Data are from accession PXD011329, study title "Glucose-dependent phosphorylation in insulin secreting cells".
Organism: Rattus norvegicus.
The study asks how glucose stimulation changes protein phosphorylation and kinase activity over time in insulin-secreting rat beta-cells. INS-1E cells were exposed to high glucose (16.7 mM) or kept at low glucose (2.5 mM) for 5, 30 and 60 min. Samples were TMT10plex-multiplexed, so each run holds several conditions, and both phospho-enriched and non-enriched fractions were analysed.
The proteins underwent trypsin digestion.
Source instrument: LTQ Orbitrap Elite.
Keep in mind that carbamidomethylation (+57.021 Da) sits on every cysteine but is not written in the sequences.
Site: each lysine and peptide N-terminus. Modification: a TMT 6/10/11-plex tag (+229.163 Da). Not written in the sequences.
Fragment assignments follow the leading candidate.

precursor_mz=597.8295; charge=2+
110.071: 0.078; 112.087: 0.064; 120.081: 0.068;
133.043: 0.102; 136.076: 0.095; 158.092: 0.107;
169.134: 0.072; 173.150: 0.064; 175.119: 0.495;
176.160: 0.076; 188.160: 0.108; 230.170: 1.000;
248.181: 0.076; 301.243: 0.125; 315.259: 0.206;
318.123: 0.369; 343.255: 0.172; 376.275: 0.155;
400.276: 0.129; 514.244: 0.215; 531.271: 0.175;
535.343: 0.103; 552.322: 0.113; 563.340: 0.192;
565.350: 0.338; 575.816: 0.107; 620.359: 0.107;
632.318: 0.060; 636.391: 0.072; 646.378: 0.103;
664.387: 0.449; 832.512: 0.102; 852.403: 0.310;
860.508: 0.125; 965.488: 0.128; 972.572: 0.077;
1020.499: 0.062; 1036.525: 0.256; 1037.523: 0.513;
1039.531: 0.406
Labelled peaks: {"112.087": "Imm-R-NH3", "133.043": "Imm-C(cam)", "136.076": "Imm-Y", "158.092": "y1-NH3", "175.119": "y1", "230.170": "intact tag", "315.259": "a1", "318.123": "y2-NH3", "343.255": "b1", "400.276": "b2", "514.244": "y4-NH3", "531.271": "y4", "535.343": "a3", "563.340": "b3", "632.318": "y5", "636.391": "a4", "646.378": "b4-H2O", "664.387": "b4", "832.512": "a6", "852.403": "y7", "860.508": "b6"}
Candidate sequences:
- LGYTPVCR | 0.99
Elemental formula: C50[13C]4H88N13[15N]O14S; Calculated monoisotopic mass: 1193.6430 Da; Share of listed intensity explained: 61%; From protein: Platelet-activating factor acetylhydrolase IB subunit alpha1 (Pafah1b3, O35263); Organism: Rattus norvegicus; Observed mass: 1193.644 Da; Order not fixed by the main ion series: P5-V6